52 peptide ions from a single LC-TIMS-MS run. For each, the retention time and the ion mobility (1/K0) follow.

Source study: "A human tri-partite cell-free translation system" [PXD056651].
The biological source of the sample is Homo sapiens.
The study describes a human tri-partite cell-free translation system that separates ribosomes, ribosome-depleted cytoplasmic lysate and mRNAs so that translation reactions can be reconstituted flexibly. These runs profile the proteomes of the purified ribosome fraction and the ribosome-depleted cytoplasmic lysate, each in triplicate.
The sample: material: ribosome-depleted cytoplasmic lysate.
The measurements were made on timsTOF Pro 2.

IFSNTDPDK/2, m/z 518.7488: 23.1 min, 1/K0 0.832
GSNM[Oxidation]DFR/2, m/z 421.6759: 11.4 min, 1/K0 0.743
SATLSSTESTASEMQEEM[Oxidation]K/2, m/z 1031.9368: 38.8 min, 1/K0 1.125
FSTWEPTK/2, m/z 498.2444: 42.5 min, 1/K0 0.798
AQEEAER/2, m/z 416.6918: 5.6 min, 1/K0 0.740
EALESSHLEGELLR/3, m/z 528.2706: 58.3 min, 1/K0 0.815
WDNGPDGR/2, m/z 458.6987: 15.1 min, 1/K0 0.767
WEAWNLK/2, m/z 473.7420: 62.5 min, 1/K0 0.795
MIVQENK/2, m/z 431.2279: 16.8 min, 1/K0 0.768
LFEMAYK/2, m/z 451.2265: 55.1 min, 1/K0 0.764
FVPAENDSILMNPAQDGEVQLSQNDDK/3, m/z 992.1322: 82.4 min, 1/K0 1.116
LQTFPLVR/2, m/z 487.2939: 66.4 min, 1/K0 0.814
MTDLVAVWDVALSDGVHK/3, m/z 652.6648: 103.3 min, 1/K0 0.941
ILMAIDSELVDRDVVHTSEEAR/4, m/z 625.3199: 75.6 min, 1/K0 0.893
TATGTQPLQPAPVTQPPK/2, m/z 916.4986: 48.2 min, 1/K0 1.089
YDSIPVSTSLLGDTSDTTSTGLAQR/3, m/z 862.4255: 85.3 min, 1/K0 1.069
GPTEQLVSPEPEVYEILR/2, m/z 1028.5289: 94.0 min, 1/K0 1.163
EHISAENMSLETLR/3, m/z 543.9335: 55.3 min, 1/K0 0.844
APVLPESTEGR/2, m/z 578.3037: 34.9 min, 1/K0 0.872
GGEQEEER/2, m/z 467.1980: 5.5 min, 1/K0 0.772
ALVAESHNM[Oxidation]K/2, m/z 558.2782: 10.0 min, 1/K0 0.891
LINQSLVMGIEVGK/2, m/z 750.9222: 75.9 min, 1/K0 1.028
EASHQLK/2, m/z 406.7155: 5.2 min, 1/K0 0.757
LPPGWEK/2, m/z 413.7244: 34.2 min, 1/K0 0.741
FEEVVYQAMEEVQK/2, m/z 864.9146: 80.8 min, 1/K0 1.079
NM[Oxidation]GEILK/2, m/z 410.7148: 20.0 min, 1/K0 0.821
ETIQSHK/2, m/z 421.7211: 7.4 min, 1/K0 0.748
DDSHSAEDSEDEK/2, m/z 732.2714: 8.8 min, 1/K0 0.958
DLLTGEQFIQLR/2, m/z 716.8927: 93.3 min, 1/K0 0.991
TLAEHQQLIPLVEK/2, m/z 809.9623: 63.4 min, 1/K0 1.082
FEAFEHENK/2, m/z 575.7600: 22.8 min, 1/K0 0.894
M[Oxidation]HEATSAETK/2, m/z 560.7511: 5.8 min, 1/K0 0.839
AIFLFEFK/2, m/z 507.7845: 99.1 min, 1/K0 0.818
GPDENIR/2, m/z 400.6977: 11.5 min, 1/K0 0.749
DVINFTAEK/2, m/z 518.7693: 54.3 min, 1/K0 0.832
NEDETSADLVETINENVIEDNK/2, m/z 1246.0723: 84.1 min, 1/K0 1.266
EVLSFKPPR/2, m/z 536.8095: 46.9 min, 1/K0 0.860
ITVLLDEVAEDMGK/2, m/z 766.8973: 91.9 min, 1/K0 1.012
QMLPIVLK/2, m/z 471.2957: 76.4 min, 1/K0 0.889
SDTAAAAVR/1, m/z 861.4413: 12.6 min, 1/K0 1.194
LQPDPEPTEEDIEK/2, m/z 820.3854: 43.8 min, 1/K0 1.027
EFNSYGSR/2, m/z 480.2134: 18.5 min, 1/K0 0.798
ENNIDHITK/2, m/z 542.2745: 15.9 min, 1/K0 0.839
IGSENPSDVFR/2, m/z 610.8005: 49.4 min, 1/K0 0.909
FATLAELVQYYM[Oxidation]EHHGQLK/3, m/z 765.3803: 95.3 min, 1/K0 0.979
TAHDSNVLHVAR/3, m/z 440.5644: 18.5 min, 1/K0 0.766
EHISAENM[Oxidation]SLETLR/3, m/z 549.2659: 40.1 min, 1/K0 0.822
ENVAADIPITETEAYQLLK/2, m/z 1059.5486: 99.9 min, 1/K0 1.181
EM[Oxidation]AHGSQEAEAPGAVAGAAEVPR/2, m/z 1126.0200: 41.6 min, 1/K0 1.191
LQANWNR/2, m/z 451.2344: 26.5 min, 1/K0 0.776
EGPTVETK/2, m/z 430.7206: 13.0 min, 1/K0 0.757
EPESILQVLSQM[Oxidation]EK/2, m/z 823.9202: 88.9 min, 1/K0 1.044